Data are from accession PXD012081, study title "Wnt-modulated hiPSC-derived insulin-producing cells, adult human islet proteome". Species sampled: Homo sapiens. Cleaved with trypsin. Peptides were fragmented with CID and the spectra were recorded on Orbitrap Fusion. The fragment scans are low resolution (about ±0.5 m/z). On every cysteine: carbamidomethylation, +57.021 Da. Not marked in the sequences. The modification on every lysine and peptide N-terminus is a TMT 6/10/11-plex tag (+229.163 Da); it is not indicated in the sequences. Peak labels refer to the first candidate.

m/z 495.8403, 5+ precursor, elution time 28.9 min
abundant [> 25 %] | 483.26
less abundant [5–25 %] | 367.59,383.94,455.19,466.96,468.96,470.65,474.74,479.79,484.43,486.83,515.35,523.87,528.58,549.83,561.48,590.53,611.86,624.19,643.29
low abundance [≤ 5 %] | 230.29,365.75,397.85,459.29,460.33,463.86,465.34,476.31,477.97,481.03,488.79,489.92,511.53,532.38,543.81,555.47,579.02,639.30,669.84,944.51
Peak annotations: 397.85 -> y6++; 523.87 -> y8++; 549.83 -> y11+++; 611.86 -> y12+++; 515.35 -> b3; 643.29 -> b4; 944.51 -> b6; 561.48 -> b10+++
Ranked matches:
1) IGDQWDKQHDM[Oxidation]GHMM[Oxidation]R (0.40)
2) IGDQWDKQHDM[Oxidation]GHM[Oxidation]MR (0.35)
3) IGDQWDKQHDMGHM[Oxidation]M[Oxidation]R (0.25)